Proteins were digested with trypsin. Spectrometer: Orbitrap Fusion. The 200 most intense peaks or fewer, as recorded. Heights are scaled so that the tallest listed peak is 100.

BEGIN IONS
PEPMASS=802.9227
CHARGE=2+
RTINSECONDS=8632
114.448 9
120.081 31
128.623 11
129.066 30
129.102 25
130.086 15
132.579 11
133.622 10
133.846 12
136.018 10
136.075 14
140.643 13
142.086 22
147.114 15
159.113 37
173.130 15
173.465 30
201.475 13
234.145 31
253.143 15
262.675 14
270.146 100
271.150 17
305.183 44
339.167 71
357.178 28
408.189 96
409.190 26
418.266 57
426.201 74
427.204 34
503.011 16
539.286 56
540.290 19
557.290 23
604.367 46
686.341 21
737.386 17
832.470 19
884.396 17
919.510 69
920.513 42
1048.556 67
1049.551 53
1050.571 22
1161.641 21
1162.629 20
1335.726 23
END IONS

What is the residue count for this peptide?
15 amino acid residues.

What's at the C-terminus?
It is lysine (K).

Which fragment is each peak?
y1 147.114, y2 234.145, y3 305.183, y4 418.266, y6 604.367, y8 832.470, y9 919.510, y10 1048.556, y11 1161.641, b1 142.086, b2 270.146, b3 357.178, b5 557.290, b6 686.341, y1-H2O 129.102, y1-NH3 130.086, b3-H2O 339.167, b4-H2O 426.201, b5-H2O 539.286, b8-H2O 884.396, b2 iso1 271.150, b4-H2O iso1 427.204, b5-H2O iso1 540.290, y9 iso1 920.513, y10 iso1 1049.551

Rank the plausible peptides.
(+27.99)-LQSSLESEVSVLASK, 90%